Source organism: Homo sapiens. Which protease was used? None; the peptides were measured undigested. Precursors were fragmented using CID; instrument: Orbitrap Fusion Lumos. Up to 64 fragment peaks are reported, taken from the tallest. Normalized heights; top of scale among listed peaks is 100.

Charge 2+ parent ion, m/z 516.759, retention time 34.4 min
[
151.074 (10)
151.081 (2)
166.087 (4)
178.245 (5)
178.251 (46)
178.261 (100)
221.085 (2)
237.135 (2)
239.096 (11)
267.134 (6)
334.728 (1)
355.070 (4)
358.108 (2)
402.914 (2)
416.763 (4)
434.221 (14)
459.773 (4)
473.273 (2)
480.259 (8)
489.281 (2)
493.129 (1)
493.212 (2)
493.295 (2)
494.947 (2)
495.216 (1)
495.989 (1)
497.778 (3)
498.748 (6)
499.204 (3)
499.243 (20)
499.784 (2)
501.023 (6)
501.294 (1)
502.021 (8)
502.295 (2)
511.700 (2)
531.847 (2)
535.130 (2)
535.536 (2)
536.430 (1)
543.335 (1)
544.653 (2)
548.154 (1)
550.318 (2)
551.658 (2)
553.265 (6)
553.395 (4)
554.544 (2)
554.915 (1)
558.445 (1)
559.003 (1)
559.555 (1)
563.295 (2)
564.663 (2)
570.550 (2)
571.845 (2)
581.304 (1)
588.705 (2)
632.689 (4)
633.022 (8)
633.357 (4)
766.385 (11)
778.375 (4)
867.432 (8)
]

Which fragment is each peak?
[(166.087, "y1 +F"), (267.134, "y2 +T"), (553.265, "y5 +TGQ"), (237.135, "b2 +HV"), (480.259, "b5 +SGV"), (581.304, "b6 +T"), (766.385, "b8 +GQ"), (867.432, "b9 +T"), (434.221, "b9²⁺"), (778.375, "y8-H2O"), (563.295, "b6-H2O")]

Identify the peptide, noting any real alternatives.
HVSGVTGQTF, probability 99%